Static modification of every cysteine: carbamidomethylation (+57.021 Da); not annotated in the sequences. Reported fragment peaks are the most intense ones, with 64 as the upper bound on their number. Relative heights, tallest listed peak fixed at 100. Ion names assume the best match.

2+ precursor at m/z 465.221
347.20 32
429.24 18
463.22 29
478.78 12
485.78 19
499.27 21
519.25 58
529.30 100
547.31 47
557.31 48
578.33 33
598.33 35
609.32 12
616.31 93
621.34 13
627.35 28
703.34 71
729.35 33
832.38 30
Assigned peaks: y3 = 347.20, y5 = 519.25, y6 = 616.31, y7 = 703.34, y8 = 832.38
Leading candidate: PESPGDATR
P(correct): 0.99
Chemical formula: C37H60N12O16
Monoisotopic mass: 928.4250 Da
Share of listed intensity explained: 39%
Backbone bonds with an ion: 5 of 8
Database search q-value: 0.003
Residues whose order the peaks leave open: G5-D6, A7-R9

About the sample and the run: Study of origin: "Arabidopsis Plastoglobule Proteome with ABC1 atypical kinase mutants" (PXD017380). Species: Arabidopsis thaliana. The sample: strain: Col-0; time: 2.5 weeks growth; medium: soil, 16 hour photoperiod. Digestion of the proteins employed trypsin. Recorded on Q Exactive.